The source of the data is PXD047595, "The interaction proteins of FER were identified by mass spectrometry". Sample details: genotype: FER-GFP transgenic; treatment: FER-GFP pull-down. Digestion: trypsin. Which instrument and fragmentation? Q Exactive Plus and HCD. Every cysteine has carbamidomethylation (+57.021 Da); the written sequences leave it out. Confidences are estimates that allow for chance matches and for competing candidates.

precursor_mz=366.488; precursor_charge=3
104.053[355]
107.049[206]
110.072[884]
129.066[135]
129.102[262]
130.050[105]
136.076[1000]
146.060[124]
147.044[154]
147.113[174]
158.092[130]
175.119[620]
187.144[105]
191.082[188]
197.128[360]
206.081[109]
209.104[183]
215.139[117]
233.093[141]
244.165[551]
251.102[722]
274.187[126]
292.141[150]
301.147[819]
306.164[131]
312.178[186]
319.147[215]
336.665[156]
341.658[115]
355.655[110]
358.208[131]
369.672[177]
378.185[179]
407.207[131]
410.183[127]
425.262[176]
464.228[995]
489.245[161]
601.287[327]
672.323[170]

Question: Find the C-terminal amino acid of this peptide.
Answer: Arginine (R).

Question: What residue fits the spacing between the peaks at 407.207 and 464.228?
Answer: Subtraction gives 57.021, which matches the residue mass of glycine (G) (57.021).

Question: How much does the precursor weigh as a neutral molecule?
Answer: The expression (m/z − 1.00728) × 3 evaluates to 1096.442 Da.

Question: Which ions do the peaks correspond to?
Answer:
104.053,imm. M
110.072,imm. H
136.076,imm. Y
158.092,y1-NH3
175.119,y1
209.104,int AH
233.093,int TM
251.102,a2
292.141,y5-H2O²⁺
301.147,y5²⁺
336.665,y6²⁺
378.185,y7-CH4SO²⁺
407.207,y3
410.183,y7²⁺
464.228,y4
601.287,y5
672.323,y6

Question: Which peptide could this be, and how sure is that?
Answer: DYM[+15.9949]AHGTMR - 99%

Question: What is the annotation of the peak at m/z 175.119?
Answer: m/z 175.119: y1, the last residue (R), charge 1+.